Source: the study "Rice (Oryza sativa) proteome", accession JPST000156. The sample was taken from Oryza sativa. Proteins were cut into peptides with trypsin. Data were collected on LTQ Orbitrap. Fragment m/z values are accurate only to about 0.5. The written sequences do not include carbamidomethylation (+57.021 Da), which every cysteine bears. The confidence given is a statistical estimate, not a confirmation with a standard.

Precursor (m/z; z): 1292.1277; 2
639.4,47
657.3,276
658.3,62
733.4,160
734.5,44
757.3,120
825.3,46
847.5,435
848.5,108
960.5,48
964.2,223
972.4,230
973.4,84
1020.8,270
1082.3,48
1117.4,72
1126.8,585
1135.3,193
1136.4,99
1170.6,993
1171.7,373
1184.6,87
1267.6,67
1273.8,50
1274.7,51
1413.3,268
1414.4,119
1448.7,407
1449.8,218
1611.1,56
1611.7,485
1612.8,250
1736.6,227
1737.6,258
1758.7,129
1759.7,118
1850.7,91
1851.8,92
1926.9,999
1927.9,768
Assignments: 1926.9 -> y17, 1170.6 -> y11, 1927.9 -> y17 isotope, 1126.8 -> y20^2, 1611.7 -> y14, 847.5 -> y8, 1448.7 -> y13, 1171.7 -> y11 isotope, 657.3 -> b6, 1020.8 -> y18^2, 1413.3 -> b12, 1737.6 -> b15 isotope, 1612.8 -> y14 isotope, 972.4 -> b9, 1736.6 -> b15, 964.2 -> y17^2, 1449.8 -> y13 isotope, 1135.3 -> b10, 733.4 -> y7, 1758.7 -> y15, 1414.4 -> b12 isotope, 1759.7 -> y15 isotope, 848.5 -> y8 isotope, 1136.4 -> b10 isotope, 1851.8 -> b16 isotope, 1850.7 -> b16, 973.4 -> b9 isotope, 1117.4 -> b10-18, 1267.6 -> y12-18, 658.3 -> b6 isotope, 960.5 -> y9, 639.4 -> b6-18, 825.3 -> b8, 734.5 -> y7 isotope
Proposed peptide: TDDPDLPAFYYDPLINPITSTSK, 90%
PTMs: none; Error: -0.8 ppm; Intensity explained: 96%; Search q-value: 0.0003; Order not fixed by the main ion series: T1-D3, P4-D5, P7-A8, Y11-D12, P13-L14, P17-K23